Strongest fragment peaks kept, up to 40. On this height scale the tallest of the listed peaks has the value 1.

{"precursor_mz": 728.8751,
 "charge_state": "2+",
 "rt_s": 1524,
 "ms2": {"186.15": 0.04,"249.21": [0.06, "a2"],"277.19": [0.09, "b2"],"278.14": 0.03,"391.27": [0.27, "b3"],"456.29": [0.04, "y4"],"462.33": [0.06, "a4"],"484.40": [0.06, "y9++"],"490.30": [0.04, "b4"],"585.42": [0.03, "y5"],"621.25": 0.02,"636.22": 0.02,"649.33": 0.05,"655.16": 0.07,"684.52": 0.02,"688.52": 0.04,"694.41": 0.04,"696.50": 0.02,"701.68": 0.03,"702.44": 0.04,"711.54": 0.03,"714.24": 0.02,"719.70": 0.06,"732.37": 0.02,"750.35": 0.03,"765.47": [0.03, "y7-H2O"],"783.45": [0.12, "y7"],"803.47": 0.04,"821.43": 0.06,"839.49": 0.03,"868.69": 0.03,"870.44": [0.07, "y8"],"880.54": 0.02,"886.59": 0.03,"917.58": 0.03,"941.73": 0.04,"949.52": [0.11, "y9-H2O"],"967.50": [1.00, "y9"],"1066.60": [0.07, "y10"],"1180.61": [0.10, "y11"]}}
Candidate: LYNVPSPTEHTAK
Confidence: confident, 99%
Mods: none | Chemical formula: C65H101N17O21 | Precursor mass error: -0.1 ppm | Backbone bonds with an ion: 7 of 12 | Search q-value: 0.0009 | Observed mass: 1455.736 Da

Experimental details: The sample: run type: fraction series; organism: Candidatus Nanohaloarchaeum antarcticus with Halorubrum lacusprofundi (enrichment co-culture); material: cells (whole cell protein extract); extract: SDS-PAGE gel slice, in-gel trypsin digest; fraction: gel slice below 52 kDa. The peptides come from proteins digested with trypsin. Instrument = Orbitrap Fusion Lumos. MS2 resolution: low (0.5 m/z tolerance).